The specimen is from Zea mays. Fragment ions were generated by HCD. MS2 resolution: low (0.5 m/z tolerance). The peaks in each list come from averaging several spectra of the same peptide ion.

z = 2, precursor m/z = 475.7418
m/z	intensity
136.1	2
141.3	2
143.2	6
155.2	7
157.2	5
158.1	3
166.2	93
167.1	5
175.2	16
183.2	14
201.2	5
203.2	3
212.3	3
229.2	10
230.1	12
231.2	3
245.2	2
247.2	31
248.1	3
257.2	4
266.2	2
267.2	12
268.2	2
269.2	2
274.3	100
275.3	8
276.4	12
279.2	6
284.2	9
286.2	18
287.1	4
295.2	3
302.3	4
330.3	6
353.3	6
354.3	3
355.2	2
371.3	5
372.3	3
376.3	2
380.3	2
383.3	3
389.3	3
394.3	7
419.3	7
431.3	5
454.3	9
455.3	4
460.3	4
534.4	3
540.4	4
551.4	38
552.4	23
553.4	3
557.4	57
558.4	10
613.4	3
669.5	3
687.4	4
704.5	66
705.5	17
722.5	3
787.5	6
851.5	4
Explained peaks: 175.2 (y1 +R) | 274.3 (y2 +V) | 389.3 (y3 +D) | 460.3 (y4 +A) | 557.4 (y5 +P) | 279.2 (y5^2) | 704.5 (y6 +F) | 851.5 (y7 +M[+15.9949]) | 247.2 (b2 +VM[+15.9949]) | 394.3 (b3 +F) | 157.2 (y1-H2O) | 257.2 (y2-NH3) | 371.3 (y3-H2O) | 540.4 (y5-NH3) | 687.4 (y6-NH3) | 229.2 (b2-H2O) | 230.1 (b2-NH3) | 376.3 (b3-H2O) | 558.4 (y5+i) | 705.5 (y6+i)
Assignment: VM[+15.9949]FPADVR
Assignment confidence: 99%
Mods: oxidation on M2
Elemental formula: C42H67N11O12S
Share of listed intensity explained: 51%
Order taken from the database: none